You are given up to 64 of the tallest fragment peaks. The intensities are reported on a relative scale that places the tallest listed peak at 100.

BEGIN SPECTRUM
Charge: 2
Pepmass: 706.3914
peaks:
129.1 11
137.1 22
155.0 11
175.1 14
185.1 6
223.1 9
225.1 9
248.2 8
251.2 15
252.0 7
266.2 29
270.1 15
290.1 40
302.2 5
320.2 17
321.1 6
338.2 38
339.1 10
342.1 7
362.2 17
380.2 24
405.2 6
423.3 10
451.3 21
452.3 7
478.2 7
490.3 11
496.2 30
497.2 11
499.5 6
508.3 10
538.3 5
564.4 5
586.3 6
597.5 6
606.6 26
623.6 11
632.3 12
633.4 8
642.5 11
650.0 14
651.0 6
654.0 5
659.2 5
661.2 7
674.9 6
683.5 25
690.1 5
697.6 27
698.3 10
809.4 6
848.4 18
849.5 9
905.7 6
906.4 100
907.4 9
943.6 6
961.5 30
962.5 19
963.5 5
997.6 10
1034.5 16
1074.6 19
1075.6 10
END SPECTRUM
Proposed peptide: LSHLLSEK[+8.0142]PEDK[+8.0142], probability 0.99
Mods: a heavy SILAC label on K8 and a heavy SILAC label on K12
Molecular formula: C49[13C]12H102N12[15N]4O21
Matched intensity: 40%
Bonds covered: 8 of 11
From protein: FAST kinase domain-containing protein 4 (TBRG4, Q969Z0)
Protein positions: 107-118
Neutral mass: 1410.768 Da
Fragment ions:
155.0 y1
270.1 y2
496.2 y4
632.3 y5
848.4 y7
961.5 y8
1074.6 y9
650.0 y11++
338.2 b3
451.3 b4
564.4 b5
137.1 y1-H2O
478.2 y4-H2O
943.6 y8-H2O
320.2 b3-H2O
423.3 a4
697.6 precursor-H2O++
452.3 b4 isotope
497.2 y4 isotope
849.5 y7 isotope
962.5 y8 isotope
1075.6 y9 isotope

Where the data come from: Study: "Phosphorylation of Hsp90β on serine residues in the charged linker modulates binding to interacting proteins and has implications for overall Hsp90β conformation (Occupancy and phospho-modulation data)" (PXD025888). Derived from Homo sapiens. Instrument used: Orbitrap Fusion. Fragments were measured at unit resolution, so match them within 0.5 m/z.